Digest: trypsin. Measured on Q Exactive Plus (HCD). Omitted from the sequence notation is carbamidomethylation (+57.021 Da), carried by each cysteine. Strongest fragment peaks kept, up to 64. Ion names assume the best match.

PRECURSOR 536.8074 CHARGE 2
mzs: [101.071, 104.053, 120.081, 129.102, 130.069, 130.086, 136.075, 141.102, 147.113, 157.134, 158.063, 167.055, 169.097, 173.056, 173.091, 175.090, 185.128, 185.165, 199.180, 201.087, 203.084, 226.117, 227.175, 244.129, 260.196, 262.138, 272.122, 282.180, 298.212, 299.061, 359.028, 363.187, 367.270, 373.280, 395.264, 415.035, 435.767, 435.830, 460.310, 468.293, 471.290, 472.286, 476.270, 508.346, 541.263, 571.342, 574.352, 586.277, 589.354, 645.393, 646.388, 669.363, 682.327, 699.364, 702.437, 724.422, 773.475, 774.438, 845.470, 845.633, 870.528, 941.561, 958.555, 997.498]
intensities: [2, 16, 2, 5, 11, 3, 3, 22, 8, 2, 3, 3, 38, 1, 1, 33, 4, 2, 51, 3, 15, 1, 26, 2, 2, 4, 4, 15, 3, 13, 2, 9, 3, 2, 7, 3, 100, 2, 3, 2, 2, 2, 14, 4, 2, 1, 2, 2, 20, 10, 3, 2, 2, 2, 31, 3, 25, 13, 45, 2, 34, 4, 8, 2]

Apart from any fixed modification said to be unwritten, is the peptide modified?
No, there is none to report.

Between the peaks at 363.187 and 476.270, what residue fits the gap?
The spacing comes out at 113.083. That corresponds to leucine or isoleucine (L/I), residue mass 113.084.

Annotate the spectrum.
m/z 147.113: y1
m/z 262.138: y2
m/z 363.187: y3
m/z 476.270: y4
m/z 589.354: y5
m/z 702.437: y6
m/z 773.475: y7
m/z 870.528: y8
m/z 435.767: y8 2+
m/z 941.561: y9
m/z 471.290: y9 2+
m/z 203.084: b2
m/z 129.102: y1-H2O
m/z 130.086: y1-NH3
m/z 244.129: y2-H2O
m/z 571.342: y5-H2O
m/z 175.090: a2
m/z 141.102: internal AP-CO
m/z 157.134: internal AI-CO
m/z 169.097: internal AP
m/z 185.128: internal AI
m/z 282.180: internal PAI
m/z 395.264: internal PAII
m/z 508.346: internal PAIIL
m/z 104.053: imm(M)

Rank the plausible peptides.
MAPAIILTDK, 99%
Looks chimeric with: ILAEANSLLK, charge 2, m/z 536.32; its peaks: b2 227.175, y2 260.196, b3 298.212, y3 373.280, y4 460.310, y5 574.352, y6 645.393, b7 699.364, y7 774.438, y8 845.470, y9 958.555